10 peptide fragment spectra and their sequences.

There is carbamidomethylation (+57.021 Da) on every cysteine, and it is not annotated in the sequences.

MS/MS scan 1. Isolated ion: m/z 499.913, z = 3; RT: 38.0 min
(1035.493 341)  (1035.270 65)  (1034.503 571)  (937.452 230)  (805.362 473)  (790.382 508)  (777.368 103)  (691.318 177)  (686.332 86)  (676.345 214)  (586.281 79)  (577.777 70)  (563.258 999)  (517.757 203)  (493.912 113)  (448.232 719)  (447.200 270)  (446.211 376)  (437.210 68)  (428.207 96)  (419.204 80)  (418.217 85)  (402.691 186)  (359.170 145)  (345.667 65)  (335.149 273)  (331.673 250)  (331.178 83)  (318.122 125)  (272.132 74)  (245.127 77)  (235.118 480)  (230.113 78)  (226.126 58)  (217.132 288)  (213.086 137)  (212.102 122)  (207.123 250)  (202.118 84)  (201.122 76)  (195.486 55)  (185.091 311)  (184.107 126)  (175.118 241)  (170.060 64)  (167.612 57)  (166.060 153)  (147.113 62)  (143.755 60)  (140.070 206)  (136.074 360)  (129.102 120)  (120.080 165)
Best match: QTPHPFNIDLCR (prob. 99%)
Modified residues: only the fixed ones
Share of listed intensity explained: 72%
Organism: Caenorhabditis elegans
Peak labels:
(1035.493 341) [?]  (1035.270 65) [?]  (1034.503 571) [y8]  (937.452 230) [y7]  (805.362 473) [b7-17]  (790.382 508) [y6]  (777.368 103) [?]  (691.318 177) [b6-17]  (686.332 86) [?]  (676.345 214) [y5]  (586.281 79) [y9^2]  (577.777 70) [y9-17^2]  (563.258 999) [y4]  (517.757 203) [y8^2]  (493.912 113) [p-18^3]  (448.232 719) [y3]  (447.200 270) [b4-17]  (446.211 376) [b4-18]  (437.210 68) [?]  (428.207 96) [?]  (419.204 80) [?]  (418.217 85) [?]  (402.691 186) [b7-18^2]  (359.170 145) [internal-PFN]  (345.667 65) [b6-18^2]  (335.149 273) [y2]  (331.673 250) [?]  (331.178 83) [?]  (318.122 125) [y2-17]  (272.132 74) [b5-18^2]  (245.127 77) [internal-PF]  (235.118 480) [internal-PH]  (230.113 78) [b2]  (226.126 58) [?]  (217.132 288) [internal-PF-28]  (213.086 137) [b2-17]  (212.102 122) [b2-18]  (207.123 250) [internal-PH-28]  (202.118 84) [a2]  (201.122 76) [?]  (195.486 55) [?]  (185.091 311) [?]  (184.107 126) [?]  (175.118 241) [y1]  (170.060 64) [?]  (167.612 57) [?]  (166.060 153) [?]  (147.113 62) [?]  (143.755 60) [?]  (140.070 206) [?]  (136.074 360) [?]  (129.102 120) [?]  (120.080 165) [imm(F)]

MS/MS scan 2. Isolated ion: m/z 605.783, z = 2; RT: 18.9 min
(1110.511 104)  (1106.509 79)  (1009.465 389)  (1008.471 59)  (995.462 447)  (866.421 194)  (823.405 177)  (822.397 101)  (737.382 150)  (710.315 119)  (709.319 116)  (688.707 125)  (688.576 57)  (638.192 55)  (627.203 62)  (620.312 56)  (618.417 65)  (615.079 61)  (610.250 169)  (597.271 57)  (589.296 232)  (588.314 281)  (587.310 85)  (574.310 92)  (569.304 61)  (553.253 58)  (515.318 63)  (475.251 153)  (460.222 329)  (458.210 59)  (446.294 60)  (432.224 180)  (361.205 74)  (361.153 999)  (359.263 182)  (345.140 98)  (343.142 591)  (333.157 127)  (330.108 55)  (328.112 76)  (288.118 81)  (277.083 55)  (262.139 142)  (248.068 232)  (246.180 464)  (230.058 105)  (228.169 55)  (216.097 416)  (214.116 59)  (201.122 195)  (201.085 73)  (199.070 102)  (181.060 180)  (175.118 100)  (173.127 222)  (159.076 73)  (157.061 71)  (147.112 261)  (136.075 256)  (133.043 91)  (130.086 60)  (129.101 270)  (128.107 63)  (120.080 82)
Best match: SQEEYVNVDK (prob. 99%)
Modified residues: none
Share of listed intensity explained: 29%
Organism: Caenorhabditis elegans
Peak labels:
(1110.511 104) [?]  (1106.509 79) [y9-17]  (1009.465 389) [?]  (1008.471 59) [?]  (995.462 447) [y8]  (866.421 194) [y7]  (823.405 177) [?]  (822.397 101) [?]  (737.382 150) [y6]  (710.315 119) [?]  (709.319 116) [?]  (688.707 125) [?]  (688.576 57) [?]  (638.192 55) [?]  (627.203 62) [?]  (620.312 56) [?]  (618.417 65) [?]  (615.079 61) [?]  (610.250 169) [?]  (597.271 57) [p-17^2]  (589.296 232) [?]  (588.314 281) [?]  (587.310 85) [?]  (574.310 92) [y5]  (569.304 61) [?]  (553.253 58) [y9-18^2]  (515.318 63) [?]  (475.251 153) [y4]  (460.222 329) [?]  (458.210 59) [?]  (446.294 60) [?]  (432.224 180) [?]  (361.205 74) [y3]  (361.153 999) [?]  (359.263 182) [?]  (345.140 98) [b3]  (343.142 591) [?]  (333.157 127) [?]  (330.108 55) [?]  (328.112 76) [b3-17]  (288.118 81) [?]  (277.083 55) [?]  (262.139 142) [y2]  (248.068 232) [?]  (246.180 464) [?]  (230.058 105) [?]  (228.169 55) [?]  (216.097 416) [b2]  (214.116 59) [?]  (201.122 195) [?]  (201.085 73) [?]  (199.070 102) [b2-17]  (181.060 180) [?]  (175.118 100) [?]  (173.127 222) [?]  (159.076 73) [?]  (157.061 71) [?]  (147.112 261) [y1]  (136.075 256) [imm(Y)]  (133.043 91) [?]  (130.086 60) [y1-17]  (129.101 270) [y1-18]  (128.107 63) [?]  (120.080 82) [?]

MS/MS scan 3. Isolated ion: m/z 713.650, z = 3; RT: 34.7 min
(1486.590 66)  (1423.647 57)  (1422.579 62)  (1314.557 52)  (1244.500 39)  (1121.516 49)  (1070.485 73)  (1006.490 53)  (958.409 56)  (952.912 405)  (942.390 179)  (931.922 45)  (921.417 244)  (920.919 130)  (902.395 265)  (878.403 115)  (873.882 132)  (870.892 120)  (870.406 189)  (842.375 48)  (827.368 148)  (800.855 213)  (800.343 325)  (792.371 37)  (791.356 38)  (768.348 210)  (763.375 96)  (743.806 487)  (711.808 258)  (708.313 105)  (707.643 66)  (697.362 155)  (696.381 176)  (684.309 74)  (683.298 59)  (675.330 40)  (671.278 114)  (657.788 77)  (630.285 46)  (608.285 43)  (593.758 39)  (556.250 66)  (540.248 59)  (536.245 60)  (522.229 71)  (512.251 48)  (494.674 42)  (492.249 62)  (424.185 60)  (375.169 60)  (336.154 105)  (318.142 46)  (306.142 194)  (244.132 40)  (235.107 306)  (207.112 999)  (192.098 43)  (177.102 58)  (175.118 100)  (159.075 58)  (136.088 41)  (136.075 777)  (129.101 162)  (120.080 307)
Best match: AYTGFIGDEDKDGVDM[Oxidation]AYR (prob. 99%)
Modified residues: oxidation on M16
Share of listed intensity explained: 73%
Organism: Caenorhabditis elegans
Peak labels:
(1486.590 66) [y13]  (1423.647 57) [?]  (1422.579 62) [?]  (1314.557 52) [y11]  (1244.500 39) [?]  (1121.516 49) [y10-64]  (1070.485 73) [y9]  (1006.490 53) [y9-64]  (958.409 56) [?]  (952.912 405) [y17^2]  (942.390 179) [y8]  (931.922 45) [?]  (921.417 244) [y17-64^2 13C]  (920.919 130) [y17-64^2]  (902.395 265) [y16^2]  (878.403 115) [?]  (873.882 132) [y15^2]  (870.892 120) [?]  (870.406 189) [?]  (842.375 48) [?]  (827.368 148) [y7]  (800.855 213) [?]  (800.343 325) [y14^2]  (792.371 37) [?]  (791.356 38) [?]  (768.348 210) [y14-64^2]  (763.375 96) [?]  (743.806 487) [y13^2]  (711.808 258) [y13-64^2]  (708.313 105) [?]  (707.643 66) [p-18^3]  (697.362 155) [?]  (696.381 176) [?]  (684.309 74) [?]  (683.298 59) [?]  (675.330 40) [?]  (671.278 114) [y5]  (657.788 77) [y11^2]  (630.285 46) [?]  (608.285 43) [?]  (593.758 39) [?]  (556.250 66) [y4]  (540.248 59) [b5]  (536.245 60) [?]  (522.229 71) [b5-18]  (512.251 48) [a5]  (494.674 42) [?]  (492.249 62) [?]  (424.185 60) [?]  (375.169 60) [b4-18]  (336.154 105) [b3]  (318.142 46) [b3-18]  (306.142 194) [internal-TGF]  (244.132 40) [?]  (235.107 306) [b2]  (207.112 999) [a2]  (192.098 43) [?]  (177.102 58) [?]  (175.118 100) [y1]  (159.075 58) [internal-TG]  (136.088 41) [?]  (136.075 777) [imm(Y)]  (129.101 162) [?]  (120.080 307) [imm(F)]

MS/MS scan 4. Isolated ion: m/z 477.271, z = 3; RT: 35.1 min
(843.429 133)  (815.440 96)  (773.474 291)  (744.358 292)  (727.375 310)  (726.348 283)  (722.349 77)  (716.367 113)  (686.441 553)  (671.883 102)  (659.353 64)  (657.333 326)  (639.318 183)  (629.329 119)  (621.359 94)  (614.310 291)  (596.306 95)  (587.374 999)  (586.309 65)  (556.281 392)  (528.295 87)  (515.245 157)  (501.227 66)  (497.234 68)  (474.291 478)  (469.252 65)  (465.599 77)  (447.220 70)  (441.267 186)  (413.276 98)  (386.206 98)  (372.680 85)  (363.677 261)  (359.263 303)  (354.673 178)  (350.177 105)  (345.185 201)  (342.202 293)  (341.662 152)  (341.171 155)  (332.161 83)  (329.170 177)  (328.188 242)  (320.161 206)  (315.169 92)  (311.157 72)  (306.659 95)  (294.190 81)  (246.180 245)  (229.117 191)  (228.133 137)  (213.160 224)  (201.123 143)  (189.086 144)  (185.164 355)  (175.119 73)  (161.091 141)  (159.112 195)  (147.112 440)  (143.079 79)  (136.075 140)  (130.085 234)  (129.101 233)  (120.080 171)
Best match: STRPNTSVIDLVK (prob. 99%)
Modified residues: none
Share of listed intensity explained: 72%
Organism: Caenorhabditis elegans
Peak labels:
(843.429 133) [b8]  (815.440 96) [?]  (773.474 291) [y7]  (744.358 292) [b7]  (727.375 310) [?]  (726.348 283) [b7-18]  (722.349 77) [?]  (716.367 113) [a7]  (686.441 553) [y6]  (671.883 102) [y12^2]  (659.353 64) [?]  (657.333 326) [b6]  (639.318 183) [b6-18]  (629.329 119) [a6]  (621.359 94) [y11^2]  (614.310 291) [?]  (596.306 95) [?]  (587.374 999) [y5]  (586.309 65) [?]  (556.281 392) [b5]  (528.295 87) [?]  (515.245 157) [?]  (501.227 66) [?]  (497.234 68) [?]  (474.291 478) [y4]  (469.252 65) [internal-TRPN]  (465.599 77) [?]  (447.220 70) [?]  (441.267 186) [internal-VIDL]  (413.276 98) [?]  (386.206 98) [?]  (372.680 85) [b7^2]  (363.677 261) [b7-18^2]  (359.263 303) [y3]  (354.673 178) [?]  (350.177 105) [?]  (345.185 201) [b3]  (342.202 293) [internal-IDL]  (341.662 152) [?]  (341.171 155) [?]  (332.161 83) [?]  (329.170 177) [b6^2]  (328.188 242) [internal-VID]  (320.161 206) [b6-18^2]  (315.169 92) [?]  (311.157 72) [?]  (306.659 95) [?]  (294.190 81) [y5^2]  (246.180 245) [y2]  (229.117 191) [internal-ID]  (228.133 137) [?]  (213.160 224) [internal-VI]  (201.123 143) [internal-ID-28]  (189.086 144) [b2]  (185.164 355) [internal-VI-28]  (175.119 73) [?]  (161.091 141) [a2]  (159.112 195) [?]  (147.112 440) [y1]  (143.079 79) [?]  (136.075 140) [?]  (130.085 234) [y1-17]  (129.101 233) [y1-18]  (120.080 171) [?]

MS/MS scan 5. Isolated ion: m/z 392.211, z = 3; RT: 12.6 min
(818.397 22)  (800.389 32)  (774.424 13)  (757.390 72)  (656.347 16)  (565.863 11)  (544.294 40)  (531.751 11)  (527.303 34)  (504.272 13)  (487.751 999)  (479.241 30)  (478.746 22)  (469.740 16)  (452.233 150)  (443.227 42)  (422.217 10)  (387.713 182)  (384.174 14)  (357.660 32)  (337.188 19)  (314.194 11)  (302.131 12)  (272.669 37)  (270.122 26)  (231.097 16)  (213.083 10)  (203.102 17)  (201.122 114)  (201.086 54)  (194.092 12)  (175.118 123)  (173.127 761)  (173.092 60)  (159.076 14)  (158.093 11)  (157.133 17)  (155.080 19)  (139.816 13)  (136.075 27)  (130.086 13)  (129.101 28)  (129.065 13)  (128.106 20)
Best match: SLAETENVRR (prob. 99%)
Modified residues: none
Share of listed intensity explained: 88%
Organism: Caenorhabditis elegans
Peak labels:
(818.397 22) [?]  (800.389 32) [?]  (774.424 13) [y6]  (757.390 72) [y6-17]  (656.347 16) [y5-17]  (565.863 11) [?]  (544.294 40) [y9^2]  (531.751 11) [?]  (527.303 34) [y4-17]  (504.272 13) [?]  (487.751 999) [y8^2]  (479.241 30) [y8-17^2]  (478.746 22) [y8-18^2]  (469.740 16) [?]  (452.233 150) [y7^2]  (443.227 42) [y7-18^2]  (422.217 10) [?]  (387.713 182) [y6^2]  (384.174 14) [?]  (357.660 32) [?]  (337.188 19) [y5^2]  (314.194 11) [y2-17]  (302.131 12) [internal-AET]  (272.669 37) [y4^2]  (270.122 26) [?]  (231.097 16) [internal-ET]  (213.083 10) [?]  (203.102 17) [internal-ET-28]  (201.122 114) [b2]  (201.086 54) [internal-AE]  (194.092 12) [?]  (175.118 123) [y1]  (173.127 761) [a2]  (173.092 60) [internal-AE-28]  (159.076 14) [?]  (158.093 11) [y1-17]  (157.133 17) [?]  (155.080 19) [?]  (139.816 13) [?]  (136.075 27) [?]  (130.086 13) [?]  (129.101 28) [?]  (129.065 13) [?]  (128.106 20) [?]

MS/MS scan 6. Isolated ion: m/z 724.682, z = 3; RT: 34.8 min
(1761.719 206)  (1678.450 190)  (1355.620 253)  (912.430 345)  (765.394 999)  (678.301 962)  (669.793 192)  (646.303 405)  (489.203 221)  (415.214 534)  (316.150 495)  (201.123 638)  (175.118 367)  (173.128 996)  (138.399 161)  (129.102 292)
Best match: TVDVVTTTPAQM[Oxidation]M[Oxidation]PTASSFR (prob. 90%)
Modified residues: oxidation on M12 and oxidation on M13
Share of listed intensity explained: 80%
Organism: Caenorhabditis elegans
Peak labels:
(1761.719 206) [?]  (1678.450 190) [?]  (1355.620 253) [y12]  (912.430 345) [y8]  (765.394 999) [y7]  (678.301 962) [y12^2]  (669.793 192) [y12-17^2]  (646.303 405) [?]  (489.203 221) [?]  (415.214 534) [b4]  (316.150 495) [b3]  (201.123 638) [b2]  (175.118 367) [y1]  (173.128 996) [a2]  (138.399 161) [?]  (129.102 292) [?]

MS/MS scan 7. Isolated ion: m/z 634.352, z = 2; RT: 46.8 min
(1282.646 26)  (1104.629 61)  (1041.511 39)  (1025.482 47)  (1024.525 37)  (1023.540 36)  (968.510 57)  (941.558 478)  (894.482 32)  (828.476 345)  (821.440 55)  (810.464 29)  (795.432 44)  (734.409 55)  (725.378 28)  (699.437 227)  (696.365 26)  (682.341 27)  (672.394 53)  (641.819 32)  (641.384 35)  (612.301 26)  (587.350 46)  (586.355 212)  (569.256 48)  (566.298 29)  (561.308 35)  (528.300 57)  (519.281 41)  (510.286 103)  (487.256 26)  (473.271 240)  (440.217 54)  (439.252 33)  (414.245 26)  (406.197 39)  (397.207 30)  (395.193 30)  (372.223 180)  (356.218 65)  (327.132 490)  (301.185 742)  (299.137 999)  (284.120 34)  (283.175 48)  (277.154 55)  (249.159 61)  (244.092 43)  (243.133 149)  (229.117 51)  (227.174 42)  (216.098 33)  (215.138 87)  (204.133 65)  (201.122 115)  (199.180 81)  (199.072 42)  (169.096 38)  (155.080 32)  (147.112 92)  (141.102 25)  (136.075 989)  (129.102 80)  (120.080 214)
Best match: YYIELITAPGK (prob. 99%)
Modified residues: none
Share of listed intensity explained: 80%
Organism: Caenorhabditis elegans
Peak labels:
(1282.646 26) [?]  (1104.629 61) [y10]  (1041.511 39) [?]  (1025.482 47) [?]  (1024.525 37) [?]  (1023.540 36) [?]  (968.510 57) [?]  (941.558 478) [y9]  (894.482 32) [?]  (828.476 345) [y8]  (821.440 55) [?]  (810.464 29) [y8-18]  (795.432 44) [b6]  (734.409 55) [?]  (725.378 28) [?]  (699.437 227) [y7]  (696.365 26) [?]  (682.341 27) [b5]  (672.394 53) [?]  (641.819 32) [?]  (641.384 35) [?]  (612.301 26) [?]  (587.350 46) [?]  (586.355 212) [y6]  (569.256 48) [b4]  (566.298 29) [?]  (561.308 35) [?]  (528.300 57) [?]  (519.281 41) [internal-YIEL]  (510.286 103) [?]  (487.256 26) [?]  (473.271 240) [y5]  (440.217 54) [b3]  (439.252 33) [?]  (414.245 26) [?]  (406.197 39) [internal-YIE]  (397.207 30) [?]  (395.193 30) [?]  (372.223 180) [y4]  (356.218 65) [internal-IEL]  (327.132 490) [b2]  (301.185 742) [y3]  (299.137 999) [a2]  (284.120 34) [?]  (283.175 48) [y3-18]  (277.154 55) [internal-YI]  (249.159 61) [internal-YI-28]  (244.092 43) [?]  (243.133 149) [internal-IE]  (229.117 51) [?]  (227.174 42) [internal-LI]  (216.098 33) [?]  (215.138 87) [internal-IT]  (204.133 65) [y2]  (201.122 115) [?]  (199.180 81) [internal-LI-28]  (199.072 42) [?]  (169.096 38) [internal-AP]  (155.080 32) [internal-PG]  (147.112 92) [y1]  (141.102 25) [internal-AP-28]  (136.075 989) [imm(Y)]  (129.102 80) [y1-18]  (120.080 214) [?]

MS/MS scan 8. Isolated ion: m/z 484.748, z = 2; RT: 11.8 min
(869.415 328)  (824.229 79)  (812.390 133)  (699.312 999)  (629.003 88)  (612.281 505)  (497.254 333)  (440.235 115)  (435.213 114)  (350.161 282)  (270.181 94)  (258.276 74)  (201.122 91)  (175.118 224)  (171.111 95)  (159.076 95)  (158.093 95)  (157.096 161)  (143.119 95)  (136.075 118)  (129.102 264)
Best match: VGLSDGGAHR (prob. 99%)
Modified residues: none
Share of listed intensity explained: 90%
Organism: Caenorhabditis elegans
Peak labels:
(869.415 328) [y9]  (824.229 79) [?]  (812.390 133) [y8]  (699.312 999) [y7]  (629.003 88) [?]  (612.281 505) [y6]  (497.254 333) [y5]  (440.235 115) [y4]  (435.213 114) [y9^2]  (350.161 282) [y7^2]  (270.181 94) [b3]  (258.276 74) [?]  (201.122 91) [internal-LS]  (175.118 224) [y1]  (171.111 95) [internal-GL]  (159.076 95) [?]  (158.093 95) [y1-17]  (157.096 161) [b2]  (143.119 95) [internal-GL-28]  (136.075 118) [?]  (129.102 264) [a2]

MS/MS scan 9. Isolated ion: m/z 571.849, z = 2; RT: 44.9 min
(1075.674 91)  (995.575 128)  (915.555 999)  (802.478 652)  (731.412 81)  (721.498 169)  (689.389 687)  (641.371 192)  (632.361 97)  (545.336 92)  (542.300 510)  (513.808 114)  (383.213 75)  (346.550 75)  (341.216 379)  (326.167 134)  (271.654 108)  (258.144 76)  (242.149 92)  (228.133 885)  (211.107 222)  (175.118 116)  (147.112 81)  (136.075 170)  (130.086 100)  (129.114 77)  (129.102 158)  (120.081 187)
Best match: NLLLKGGKDGK (prob. 90%)
Modified residues: none
Share of listed intensity explained: 62%
Organism: Caenorhabditis elegans
Peak labels:
(1075.674 91) [?]  (995.575 128) [?]  (915.555 999) [y9]  (802.478 652) [y8]  (731.412 81) [?]  (721.498 169) [?]  (689.389 687) [y7]  (641.371 192) [?]  (632.361 97) [?]  (545.336 92) [?]  (542.300 510) [?]  (513.808 114) [?]  (383.213 75) [?]  (346.550 75) [?]  (341.216 379) [b3]  (326.167 134) [?]  (271.654 108) [?]  (258.144 76) [?]  (242.149 92) [?]  (228.133 885) [b2]  (211.107 222) [b2-17]  (175.118 116) [?]  (147.112 81) [y1]  (136.075 170) [?]  (130.086 100) [y1-17]  (129.114 77) [?]  (129.102 158) [y1-18]  (120.081 187) [?]

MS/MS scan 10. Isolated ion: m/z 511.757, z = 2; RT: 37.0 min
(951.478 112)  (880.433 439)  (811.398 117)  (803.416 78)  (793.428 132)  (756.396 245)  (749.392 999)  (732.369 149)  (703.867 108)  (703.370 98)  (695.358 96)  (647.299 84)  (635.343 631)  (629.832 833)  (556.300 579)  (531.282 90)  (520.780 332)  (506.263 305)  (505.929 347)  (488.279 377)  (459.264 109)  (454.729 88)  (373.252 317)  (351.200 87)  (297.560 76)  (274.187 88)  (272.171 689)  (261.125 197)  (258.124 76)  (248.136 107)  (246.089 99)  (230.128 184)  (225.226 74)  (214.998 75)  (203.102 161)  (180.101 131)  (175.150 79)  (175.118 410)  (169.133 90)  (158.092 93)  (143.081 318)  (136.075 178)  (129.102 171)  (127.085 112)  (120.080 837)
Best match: AAMNFDVVR (prob. 99%)
Modified residues: none
Share of listed intensity explained: 44%
Organism: Caenorhabditis elegans
Peak labels:
(951.478 112) [y8]  (880.433 439) [y7]  (811.398 117) [?]  (803.416 78) [?]  (793.428 132) [?]  (756.396 245) [?]  (749.392 999) [y6]  (732.369 149) [y6-17]  (703.867 108) [?]  (703.370 98) [?]  (695.358 96) [?]  (647.299 84) [?]  (635.343 631) [y5]  (629.832 833) [?]  (556.300 579) [?]  (531.282 90) [?]  (520.780 332) [?]  (506.263 305) [?]  (505.929 347) [?]  (488.279 377) [y4]  (459.264 109) [?]  (454.729 88) [?]  (373.252 317) [y3]  (351.200 87) [?]  (297.560 76) [?]  (274.187 88) [y2]  (272.171 689) [?]  (261.125 197) [?]  (258.124 76) [?]  (248.136 107) [?]  (246.089 99) [internal-MN]  (230.128 184) [?]  (225.226 74) [?]  (214.998 75) [?]  (203.102 161) [?]  (180.101 131) [?]  (175.150 79) [?]  (175.118 410) [y1]  (169.133 90) [?]  (158.092 93) [y1-17]  (143.081 318) [b2]  (136.075 178) [?]  (129.102 171) [?]  (127.085 112) [?]  (120.080 837) [imm(F)]

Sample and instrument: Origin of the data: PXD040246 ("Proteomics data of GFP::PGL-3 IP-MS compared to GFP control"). The sample was prepared from Caenorhabditis elegans. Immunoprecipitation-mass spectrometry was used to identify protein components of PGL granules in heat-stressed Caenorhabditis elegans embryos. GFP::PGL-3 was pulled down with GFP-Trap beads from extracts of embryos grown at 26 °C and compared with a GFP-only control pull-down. Sample details: material: embryos; treatment: heat stress (26 °C); extract: GFP-Trap immunoprecipitation. Enzyme: trypsin. Spectra were recorded on Orbitrap Exploris 480 using HCD fragmentation.